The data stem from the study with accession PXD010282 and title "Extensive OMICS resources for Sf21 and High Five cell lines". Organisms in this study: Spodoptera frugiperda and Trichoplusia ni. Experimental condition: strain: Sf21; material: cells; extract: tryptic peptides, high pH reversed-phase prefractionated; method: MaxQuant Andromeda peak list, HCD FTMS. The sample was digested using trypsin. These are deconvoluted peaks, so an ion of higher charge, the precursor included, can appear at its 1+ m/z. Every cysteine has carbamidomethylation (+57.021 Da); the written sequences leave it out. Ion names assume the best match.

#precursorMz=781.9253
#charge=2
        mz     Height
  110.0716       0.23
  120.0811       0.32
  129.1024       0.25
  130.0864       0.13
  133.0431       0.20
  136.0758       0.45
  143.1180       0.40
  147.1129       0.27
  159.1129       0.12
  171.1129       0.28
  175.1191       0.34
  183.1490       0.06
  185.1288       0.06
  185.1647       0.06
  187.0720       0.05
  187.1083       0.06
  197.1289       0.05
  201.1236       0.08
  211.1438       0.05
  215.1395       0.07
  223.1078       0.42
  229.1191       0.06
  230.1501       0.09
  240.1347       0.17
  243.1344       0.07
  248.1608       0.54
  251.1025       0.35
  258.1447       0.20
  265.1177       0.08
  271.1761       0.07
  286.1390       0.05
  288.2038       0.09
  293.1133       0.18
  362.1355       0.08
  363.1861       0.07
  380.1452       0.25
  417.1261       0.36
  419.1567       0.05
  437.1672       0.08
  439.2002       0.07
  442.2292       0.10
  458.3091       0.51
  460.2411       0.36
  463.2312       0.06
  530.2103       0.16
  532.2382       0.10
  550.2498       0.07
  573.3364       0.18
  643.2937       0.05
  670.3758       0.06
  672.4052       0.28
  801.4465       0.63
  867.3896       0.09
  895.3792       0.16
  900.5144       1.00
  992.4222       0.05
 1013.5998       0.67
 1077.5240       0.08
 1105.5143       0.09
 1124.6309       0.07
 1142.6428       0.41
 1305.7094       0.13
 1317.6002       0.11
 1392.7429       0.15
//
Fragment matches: 175.1191 -> y1 +R, 288.2038 -> y2 +L, 458.3091 -> y4 +AV, 573.3364 -> y5 +D, 672.4052 -> y6 +V, 801.4465 -> y7 +E, 900.5144 -> y8 +V, 1013.5998 -> y9 +I, 1142.6428 -> y10 +E, 1305.7094 -> y11 +Y, 1392.7429 -> y12 +S, 171.1129 -> b2 +GI, 258.1447 -> b3 +S, 550.2498 -> b5 +YE, 271.1761 -> y2-NH3, 1124.6309 -> y10-H2O, 240.1347 -> b3-H2O, 532.2382 -> b5-H2O, 143.1180 -> a2, 230.1501 -> a3, 187.0720 -> internal DA, 201.1236 -> internal IS, 215.1395 -> internal EI-CO, 223.1078 -> internal SY-CO, 229.1191 -> internal VE, 243.1344 -> internal EI, 251.1025 -> internal SY, 265.1177 -> internal YE-CO, 286.1390 -> internal VDA, 293.1133 -> internal YE, 362.1355 -> internal SYE-H2O, 380.1452 -> internal SYE, 136.0758 -> immonium Y
Proposed peptides:
- GISYEIVEVDAVLR (99%)
Modifications: none | Elemental formula: C70H115N17O23 | Monoisotopic mass: 1561.8352 Da | Precursor error: +0.6 ppm | Share of listed intensity explained: 65% | Bonds covered: 11 of 13 | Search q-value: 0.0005 | Neutral mass: 1561.836 Da | Residues whose order the peaks leave open: G1-I2, A11-V12